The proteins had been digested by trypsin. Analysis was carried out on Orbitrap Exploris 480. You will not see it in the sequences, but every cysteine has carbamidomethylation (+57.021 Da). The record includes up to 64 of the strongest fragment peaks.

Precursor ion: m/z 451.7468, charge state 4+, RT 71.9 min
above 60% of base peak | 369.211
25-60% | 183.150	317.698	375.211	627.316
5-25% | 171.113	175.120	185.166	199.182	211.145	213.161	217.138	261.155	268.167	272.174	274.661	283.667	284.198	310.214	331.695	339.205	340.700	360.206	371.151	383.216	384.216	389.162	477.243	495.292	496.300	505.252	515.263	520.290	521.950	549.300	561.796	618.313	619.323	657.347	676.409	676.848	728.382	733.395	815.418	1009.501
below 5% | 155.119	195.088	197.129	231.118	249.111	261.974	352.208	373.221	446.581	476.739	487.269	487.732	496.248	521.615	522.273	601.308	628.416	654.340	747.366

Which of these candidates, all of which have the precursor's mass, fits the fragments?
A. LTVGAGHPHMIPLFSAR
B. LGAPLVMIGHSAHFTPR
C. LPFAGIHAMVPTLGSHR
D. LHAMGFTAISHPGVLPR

LGAPLVMIGHSAHFTPR, candidate B.

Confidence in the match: confident
Annotation: {"171.113": "b2", "175.120": "y1", "272.174": "y2", "310.214": "int(PLV)", "339.205": "b4", "373.221": "y3", "476.739": "y8(2+)", "495.292": "b10(2+)", "496.248": "y9-18(2+)", "505.252": "y9(2+)", "520.290": "y4", "521.615": "y14(3+)", "521.950": "y14(3+)+i", "561.796": "y10(2+)", "618.313": "y11-18(2+)", "627.316": "y11(2+)", "657.347": "y5", "676.848": "y12(2+)", "728.382": "y6", "733.395": "y13(2+)", "815.418": "y7", "1009.501": "y9"}